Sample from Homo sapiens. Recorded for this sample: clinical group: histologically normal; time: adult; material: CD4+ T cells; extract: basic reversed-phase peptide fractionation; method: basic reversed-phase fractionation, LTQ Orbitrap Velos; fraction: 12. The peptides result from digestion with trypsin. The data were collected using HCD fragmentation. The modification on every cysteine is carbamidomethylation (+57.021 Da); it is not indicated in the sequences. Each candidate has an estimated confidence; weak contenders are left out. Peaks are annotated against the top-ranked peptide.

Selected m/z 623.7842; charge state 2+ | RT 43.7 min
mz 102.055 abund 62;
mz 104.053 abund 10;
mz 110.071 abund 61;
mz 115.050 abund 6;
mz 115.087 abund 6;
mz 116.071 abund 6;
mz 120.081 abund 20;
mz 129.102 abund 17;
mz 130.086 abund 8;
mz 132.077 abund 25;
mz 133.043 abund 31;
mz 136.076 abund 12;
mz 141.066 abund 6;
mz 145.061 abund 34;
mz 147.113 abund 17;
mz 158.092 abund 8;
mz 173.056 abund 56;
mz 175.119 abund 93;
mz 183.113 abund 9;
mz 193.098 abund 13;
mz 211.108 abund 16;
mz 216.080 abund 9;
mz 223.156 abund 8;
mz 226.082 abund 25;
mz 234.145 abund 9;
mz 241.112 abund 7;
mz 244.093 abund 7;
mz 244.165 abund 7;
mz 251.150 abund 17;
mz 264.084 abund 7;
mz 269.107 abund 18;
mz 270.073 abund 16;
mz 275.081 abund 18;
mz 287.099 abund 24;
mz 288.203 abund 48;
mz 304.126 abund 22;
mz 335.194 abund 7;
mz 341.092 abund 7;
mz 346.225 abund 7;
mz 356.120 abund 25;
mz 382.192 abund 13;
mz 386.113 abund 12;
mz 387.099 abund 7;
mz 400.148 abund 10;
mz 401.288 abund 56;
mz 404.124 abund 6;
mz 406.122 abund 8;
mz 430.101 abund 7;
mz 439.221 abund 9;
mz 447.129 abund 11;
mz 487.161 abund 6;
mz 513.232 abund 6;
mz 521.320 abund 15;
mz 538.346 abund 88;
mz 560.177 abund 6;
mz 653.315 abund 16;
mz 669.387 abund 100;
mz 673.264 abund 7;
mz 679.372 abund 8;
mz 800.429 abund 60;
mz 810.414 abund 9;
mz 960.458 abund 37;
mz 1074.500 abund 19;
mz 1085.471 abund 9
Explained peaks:
* 102.055 = E immonium
* 104.053 = M immonium
* 110.071 = H immonium
* 133.043 = C(cam) immonium
* 145.061 = a1
* 158.092 = y1-NH3
* 173.056 = b1
* 175.119 = y1
* 223.156 = int(HL-CO)
* 241.112 = int(MH-CO)
* 251.150 = int(HL)
* 269.107 = int(MH)
* 270.073 = b2-NH3
* 275.081 = int(NC)
* 287.099 = b2
* 288.203 = y2
* 335.194 = y5++
* 382.192 = int(MHL)
* 400.148 = int(MMH)
* 401.288 = y3
* 406.122 = int(NCM)
* 430.101 = b3-NH3
* 447.129 = b3
* 513.232 = int(MMHL)
* 521.320 = y4-NH3
* 538.346 = y4
* 560.177 = int(CMMH)
* 669.387 = y5
* 800.429 = y6
* 960.458 = y7
* 1074.500 = y8
Suggested sequence: [Carbamyl]-ENCMMHLLR
Confidence in the match: near certain
Modifications: carbamylation on the N-terminus | Calculated mass: 1245.5417 Da | Error: +9.8 ppm | Bonds covered: 8 of 8 | Precursor neutral mass: 1245.554 Da